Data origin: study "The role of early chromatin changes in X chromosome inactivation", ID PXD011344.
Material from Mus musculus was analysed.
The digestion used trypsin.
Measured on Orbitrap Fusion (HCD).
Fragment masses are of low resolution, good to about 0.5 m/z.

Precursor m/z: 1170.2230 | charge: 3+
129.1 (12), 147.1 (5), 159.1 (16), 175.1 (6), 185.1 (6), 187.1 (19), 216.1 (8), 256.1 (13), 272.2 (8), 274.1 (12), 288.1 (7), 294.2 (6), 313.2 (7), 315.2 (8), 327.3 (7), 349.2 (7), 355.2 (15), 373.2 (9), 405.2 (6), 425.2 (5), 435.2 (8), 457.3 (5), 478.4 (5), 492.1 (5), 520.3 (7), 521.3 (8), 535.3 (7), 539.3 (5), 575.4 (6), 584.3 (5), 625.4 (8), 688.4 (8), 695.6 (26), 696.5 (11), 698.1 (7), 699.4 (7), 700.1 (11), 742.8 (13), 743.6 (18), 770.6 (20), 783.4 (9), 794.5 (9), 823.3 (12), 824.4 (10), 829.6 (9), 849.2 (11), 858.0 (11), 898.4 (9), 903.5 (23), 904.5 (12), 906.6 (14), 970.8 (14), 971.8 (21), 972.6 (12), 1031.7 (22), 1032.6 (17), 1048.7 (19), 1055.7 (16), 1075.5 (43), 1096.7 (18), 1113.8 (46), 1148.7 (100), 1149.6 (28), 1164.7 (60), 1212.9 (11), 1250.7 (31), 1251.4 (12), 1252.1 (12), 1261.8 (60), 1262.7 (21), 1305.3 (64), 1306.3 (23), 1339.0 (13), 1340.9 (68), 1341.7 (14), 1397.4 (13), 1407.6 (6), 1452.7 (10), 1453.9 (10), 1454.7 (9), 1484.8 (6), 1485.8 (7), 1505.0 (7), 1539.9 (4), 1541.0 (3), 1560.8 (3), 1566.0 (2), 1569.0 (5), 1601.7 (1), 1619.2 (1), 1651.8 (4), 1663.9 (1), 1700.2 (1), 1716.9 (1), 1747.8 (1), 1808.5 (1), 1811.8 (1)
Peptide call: SVSVQTNLASPEPHLHPSQSEDLGACAQFESSR
P(correct): 0.98
Mods: none
Molecular formula: C147H230N44O54S
Monoisotopic mass: 3507.6325 Da
Intensity explained: 44%
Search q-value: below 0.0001
Protein match: Rho GTPase-activating protein 39 (Arhgap39, P59281)
Residues: 628-660
Precursor neutral mass: 3507.647 Da
Order taken from the database: S1-V2, T6-N7, P13-H14, S18-S20, D22-L23, G24-Q28
Assignments: y1 at 175.1 | y3 at 349.2 | y4 at 478.4 | y5 at 625.4 | y5++ at 313.2 | y10 at 1055.7 | y16++ at 858.0 | y17 at 1811.8 | y17++ at 906.6 | y19++ at 1031.7 | y21++ at 1148.7 | y22++ at 1212.9 | y23++ at 1261.8 | y24++ at 1305.3 | y25++ at 1340.9 | y26++ at 1397.4 | y28++ at 1505.0 | y29++ at 1569.0 | b2 at 187.1 | b3 at 274.1 | b4 at 373.2 | b8 at 829.6 | b15 at 1560.8 | b20+++ at 700.1 | b21++ at 1113.8 | b21+++ at 742.8 | b3-H2O at 256.1 | b4-H2O at 355.2 | b6-H2O at 584.3 | a2 at 159.1